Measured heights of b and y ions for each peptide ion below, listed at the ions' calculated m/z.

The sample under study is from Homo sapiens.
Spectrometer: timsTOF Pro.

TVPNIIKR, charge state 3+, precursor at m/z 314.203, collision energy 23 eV
{298.176, 657} (b3)
{370.742, 879} (y6++)
{416.298, 1000} (y3)
{529.382, 907} (y4)
{643.425, 676} (y5)

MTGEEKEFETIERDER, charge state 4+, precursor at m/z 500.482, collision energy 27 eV
{304.162, 338} (y2)
{419.188, 331} (y3)
{459.736, 753} (y7++)
{524.257, 675} (y8++)
{541.229, 513} (b9++)
{575.290, 571} (y4)
{597.791, 649} (y9++)
{648.295, 545} (b11++)
{662.312, 597} (y10++)
{726.360, 279} (y11++)
{790.867, 480} (b13++)
{790.881, 1000} (y12++)
{855.402, 545} (y13++)
{883.913, 266} (y14++)
{1047.506, 188} (y8)

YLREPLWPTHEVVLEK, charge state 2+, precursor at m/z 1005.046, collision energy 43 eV
{488.308, 312} (y4)
{587.376, 202} (y5)
{716.419, 422} (y6)
{772.435, 752} (b6)
{853.478, 807} (y7)
{958.515, 1000} (b7)
{1051.578, 459} (y9)
{1156.615, 376} (b9)
{1293.674, 550} (b10)
{1422.716, 468} (b11)
{1576.837, 569} (y13)

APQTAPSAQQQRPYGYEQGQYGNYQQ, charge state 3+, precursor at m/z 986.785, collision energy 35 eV
{438.198, 549} (y3)
{469.241, 805} (b5)
{609.263, 792} (y5)
{632.823, 988} (b12++)
{772.326, 732} (y6)
{791.392, 939} (b15++)
{980.480, 390} (b10)
{989.938, 110} (y16++)
{1029.985, 878} (b19++)
{1085.465, 500} (y9)
{1094.014, 354} (b20++)
{1153.515, 415} (y19++)
{1175.546, 1000} (b21++)
{1261.078, 927} (b23++)

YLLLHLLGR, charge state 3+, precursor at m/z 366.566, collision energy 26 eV
{345.224, 915} (y3)
{354.729, 822} (y6++)
{458.309, 1000} (y4)
{503.323, 568} (b4)
{595.367, 534} (y5)
{708.452, 85} (y6)
{821.536, 297} (y7)

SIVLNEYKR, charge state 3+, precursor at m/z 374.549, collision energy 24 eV
{152.111, 39} (y2++)
{303.214, 571} (y2)
{355.185, 580} (y5++)
{411.727, 373} (y6++)
{461.261, 382} (y7++)
{466.277, 382} (y3)
{595.320, 326} (y4)
{709.363, 1000} (y5)
{822.447, 215} (y6)
{921.515, 86} (y7)

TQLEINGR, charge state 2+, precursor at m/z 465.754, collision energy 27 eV
{230.114, 13} (b2)
{232.140, 81} (y2)
{343.198, 78} (b3)
{346.183, 93} (y3)
{459.267, 317} (y4)
{588.310, 559} (y5)
{701.394, 1000} (y6)
{829.453, 33} (y7)

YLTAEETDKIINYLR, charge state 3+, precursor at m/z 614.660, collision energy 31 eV
{277.155, 195} (b2)
{288.203, 227} (y2)
{378.202, 316} (b3)
{451.266, 248} (y3)
{526.251, 280} (b9++)
{565.309, 638} (y4)
{568.327, 362} (y9++)
{632.848, 496} (y10++)
{678.393, 1000} (y5)
{697.370, 266} (y11++)
{732.888, 571} (y12++)
{783.412, 958} (y13++)
{791.477, 241} (y6)
{839.954, 599} (y14++)
{919.572, 181} (y7)
{1034.599, 227} (y8)
{1135.647, 177} (y9)
{1393.732, 330} (y11)

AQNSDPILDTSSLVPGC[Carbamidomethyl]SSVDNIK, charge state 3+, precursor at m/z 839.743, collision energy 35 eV
{374.240, 232} (y3)
{401.178, 279} (b4)
{461.719, 458} (y8++)
{489.267, 237} (y4)
{516.205, 1000} (b5)
{538.756, 811} (y10++)
{588.290, 311} (y11++)
{675.367, 532} (y6)
{726.342, 574} (b7)
{762.399, 195} (y7)
{839.426, 400} (b8)
{896.443, 390} (y17++)
{922.430, 221} (y8)
{954.453, 347} (b9)
{979.451, 505} (y9)
{1001.512, 305} (y19++)
{1055.500, 137} (b10)
{1076.504, 390} (y10)
{1142.532, 242} (b11)
{1175.573, 447} (y11)
{1229.564, 368} (b12)

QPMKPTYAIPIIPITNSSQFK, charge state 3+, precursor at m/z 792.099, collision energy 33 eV
{422.240, 255} (y3)
{459.231, 385} (b8++)
{509.272, 416} (y4)
{511.269, 944} (y9++)
{515.773, 346} (b9++)
{564.299, 1000} (b10++)
{567.811, 403} (y10++)
{596.304, 351} (y5)
{620.842, 524} (b11++)
{672.880, 364} (y12++)
{677.384, 520} (b12++)
{710.347, 208} (y6)
{725.910, 416} (b13++)
{811.394, 169} (y7)
{846.418, 182} (b7)
{917.455, 316} (b8)
{924.479, 199} (y8)
{945.522, 48} (y17++)
{1021.531, 580} (y9)
{1030.539, 424} (b9)
{1134.615, 91} (y10)
{1240.676, 281} (b11)
{1247.699, 91} (y11)
{1344.752, 104} (y12)

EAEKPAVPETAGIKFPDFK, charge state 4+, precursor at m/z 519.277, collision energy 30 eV
{294.181, 538} (y2)
{327.168, 315} (y5++)
{391.216, 169} (y6++)
{409.208, 149} (y3)
{458.225, 127} (b4)
{476.243, 142} (b9++)
{506.261, 1000} (y4)
{555.277, 117} (b5)
{562.311, 83} (y10++)
{626.314, 24} (b6)
{626.832, 144} (y11++)
{647.338, 208} (b13++)
{653.329, 423} (y5)
{675.359, 281} (y12++)
{711.385, 132} (b14++)
{725.383, 81} (b7)
{781.424, 276} (y6)
{822.436, 156} (b8)
{833.446, 176} (b16++)
{894.508, 122} (y7)
{951.530, 218} (y8)
{1022.567, 95} (y9)
{1123.563, 22} (b11)
{1123.615, 147} (y10)
{1252.657, 51} (y11)

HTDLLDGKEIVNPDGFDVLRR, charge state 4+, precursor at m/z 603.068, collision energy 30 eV
{431.748, 714} (y7++)
{537.788, 603} (y9++)
{561.793, 683} (b10++)
{580.309, 1000} (b5)
{594.810, 603} (y10++)
{644.344, 849} (y11++)
{668.349, 341} (b12++)
{700.886, 444} (y12++)
{752.357, 437} (b7)
{765.407, 675} (y13++)
{862.489, 754} (y7)